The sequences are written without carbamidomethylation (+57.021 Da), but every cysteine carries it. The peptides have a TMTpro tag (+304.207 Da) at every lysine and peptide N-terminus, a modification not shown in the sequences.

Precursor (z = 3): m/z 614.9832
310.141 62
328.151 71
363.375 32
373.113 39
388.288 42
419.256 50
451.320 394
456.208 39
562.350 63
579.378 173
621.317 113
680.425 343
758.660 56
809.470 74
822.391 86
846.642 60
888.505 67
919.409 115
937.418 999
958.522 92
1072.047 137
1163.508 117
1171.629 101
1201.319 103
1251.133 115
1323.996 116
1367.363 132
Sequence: NSDGGSDPETQK
Confidence: confident
Modifications: only the fixed ones; Matched intensity: 73%; Bonds covered: 8 of 11; Taxon: Homo sapiens; Measured neutral mass: 1841.928 Da
Annotated peaks:
310.141 62 int. PET-H2O
328.151 71 int. PET
363.375 32 unassigned
373.113 39 unassigned
388.288 42 unassigned
419.256 50 b1
451.320 394 y1
456.208 39 int. PETQ
562.350 63 y2-NH3
579.378 173 y2
621.317 113 b3
680.425 343 y3
758.660 56 unassigned
809.470 74 y4
822.391 86 b6
846.642 60 unassigned
888.505 67 y5-H2O
919.409 115 b7-H2O
937.418 999 b7
958.522 92 unassigned
1072.047 137 unassigned
1163.508 117 b9
1171.629 101 unassigned
1201.319 103 unassigned
1251.133 115 unassigned
1323.996 116 unassigned
1367.363 132 unassigned

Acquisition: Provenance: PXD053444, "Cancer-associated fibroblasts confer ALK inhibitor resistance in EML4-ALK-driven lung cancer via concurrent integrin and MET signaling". Source organism: Homo sapiens. The study asks how cancer-associated fibroblasts make EML4-ALK-driven non-small cell lung cancer cells resistant to ALK kinase inhibitors. Cell-type-specific labelling with amino acid precursors (CTAP) was combined with TMTpro 16-plex expression proteomics to compare cancer cells in monoculture and in coculture with fibroblasts, treated with vehicle (DMSO) or an ALK inhibitor, with 4 replicates each. All runs here are high-pH fractions of one multiplexed pool. The sample: run type: fraction series; extract: whole proteome (no phospho-enrichment); tmt channels: vehicle (DMSO) or ALK inhibitor (AL1), monoculture or coculture with fibroblasts, 4 replicates each; fraction: 05. The peptides result from digestion with trypsin. Tandem mass spectra were obtained on Q Exactive.